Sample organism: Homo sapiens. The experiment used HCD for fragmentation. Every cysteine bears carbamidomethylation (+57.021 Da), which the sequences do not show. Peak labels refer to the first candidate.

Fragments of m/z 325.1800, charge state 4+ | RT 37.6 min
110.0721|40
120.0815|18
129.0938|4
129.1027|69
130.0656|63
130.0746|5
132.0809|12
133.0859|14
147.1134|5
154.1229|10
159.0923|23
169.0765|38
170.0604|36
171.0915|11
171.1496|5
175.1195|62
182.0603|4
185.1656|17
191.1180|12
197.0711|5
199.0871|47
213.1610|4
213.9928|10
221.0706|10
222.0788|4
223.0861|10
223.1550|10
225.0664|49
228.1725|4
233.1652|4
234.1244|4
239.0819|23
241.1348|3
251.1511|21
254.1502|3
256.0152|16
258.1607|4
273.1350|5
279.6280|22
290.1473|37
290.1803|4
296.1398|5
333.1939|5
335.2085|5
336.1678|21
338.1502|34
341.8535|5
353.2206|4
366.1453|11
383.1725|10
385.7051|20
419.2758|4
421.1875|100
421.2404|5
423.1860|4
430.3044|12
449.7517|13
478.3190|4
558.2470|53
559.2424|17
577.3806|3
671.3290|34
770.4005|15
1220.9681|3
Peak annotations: 175.1195 y1 +R, 290.1473 y2 +D, 421.1875 y3 +M, 558.2470 y4 +H, 279.6280 y4++, 671.3290 y5 +L, 336.1678 y5++, 770.4005 y6 +V, 385.7051 y6++, 449.7517 y7++ +K, 478.3190 KVLH internal, 110.0721 imm. H
Possible peptides: {"VN[+0.9840]GKKVLHMDR": 0.90}
Mods: deamidation on N2
Calculated monoisotopic mass: 1296.6972 Da
Precursor mass error: -4.9 ppm
Matched intensity: 37%
Bond coverage: 7 of 10